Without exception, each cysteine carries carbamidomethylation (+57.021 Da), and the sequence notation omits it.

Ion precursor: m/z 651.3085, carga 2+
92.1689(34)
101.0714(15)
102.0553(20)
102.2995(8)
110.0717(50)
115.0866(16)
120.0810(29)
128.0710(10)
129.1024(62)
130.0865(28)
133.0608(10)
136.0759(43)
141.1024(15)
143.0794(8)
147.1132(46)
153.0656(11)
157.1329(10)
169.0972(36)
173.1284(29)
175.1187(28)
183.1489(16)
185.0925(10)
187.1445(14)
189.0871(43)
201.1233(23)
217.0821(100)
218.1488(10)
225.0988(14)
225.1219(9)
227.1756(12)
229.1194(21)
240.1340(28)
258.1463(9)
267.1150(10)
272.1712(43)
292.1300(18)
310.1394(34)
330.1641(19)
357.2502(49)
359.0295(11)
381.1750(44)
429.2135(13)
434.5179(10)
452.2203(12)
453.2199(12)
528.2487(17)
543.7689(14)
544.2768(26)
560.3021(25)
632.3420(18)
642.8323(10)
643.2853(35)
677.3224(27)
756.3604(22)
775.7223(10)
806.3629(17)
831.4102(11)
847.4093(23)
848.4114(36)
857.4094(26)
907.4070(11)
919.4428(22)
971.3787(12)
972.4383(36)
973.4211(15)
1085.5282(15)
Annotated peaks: {"y(1) +R": 175.1187, "y(4) +SQ(+0.98)H": 528.2487, "y(5) +D": 643.2853, "y(6) +I": 756.3604, "y(7) +T": 857.4094, "y(7)++": 429.2135, "y(8) +D": 972.4383, "y(9) +L": 1085.5282, "b(2) +SE": 217.0821, "b(3) +L": 330.1641, "a(2)": 189.0871, "imm E": 102.0553, "imm H": 110.0717}
Match: SELDTIDSQ(+0.98)HR - good, 95%
Molecular formula: C52H84N16O23
Calculated mass: 1300.5895 Da
Bonds covered: 7 of 10
Neutral mass: 1300.602 Da
Residues whose order the peaks leave open: S1-E2, S8-H10

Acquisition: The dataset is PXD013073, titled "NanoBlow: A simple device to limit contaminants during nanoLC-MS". Species sampled: Mus musculus. Conditions of this sample: material: brain tryptic digest; dose: 100 ng peptide injected. The protease here was trypsin. Measured on Q Exactive (HCD).